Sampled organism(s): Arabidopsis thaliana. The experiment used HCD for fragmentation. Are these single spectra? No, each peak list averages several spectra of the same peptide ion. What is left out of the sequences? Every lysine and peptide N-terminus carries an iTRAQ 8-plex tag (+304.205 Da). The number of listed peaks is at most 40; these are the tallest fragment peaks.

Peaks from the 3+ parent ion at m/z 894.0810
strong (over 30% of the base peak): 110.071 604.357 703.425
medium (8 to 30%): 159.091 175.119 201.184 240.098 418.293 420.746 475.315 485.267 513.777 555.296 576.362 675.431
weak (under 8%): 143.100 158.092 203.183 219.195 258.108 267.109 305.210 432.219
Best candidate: IGEVHEGTATMDWMEQEQER [very likely, 90%]
Modified residues: only the fixed ones | Share of listed intensity explained: 93% | Cleavages seen: 9 of 19 | From protein: Elongation factor G, chloroplastic (CPEFG, Q9SI75) | Position in protein: 126-145 | Protein's organism: Arabidopsis thaliana | Order taken from the database: T8-E17, Q18-E19
Peak assignments: 110.071 [imm H]; 158.092 [y1-NH3+]; 159.091 [imm W]; 175.119 [y1+]; 240.098 [int. EQ-H2O]; 258.108 [int. EQ]; 267.109 [int. HE]; 305.210 [intact tag]; 418.293 [b1+]; 420.746 [b5++]; 432.219 [y3+]; 475.315 [b2+]; 485.267 [b6++]; 513.777 [b7++]; 555.296 [b8-H2O++]; 576.362 [a3+]; 604.357 [b3+]; 675.431 [a4+]; 703.425 [b4+]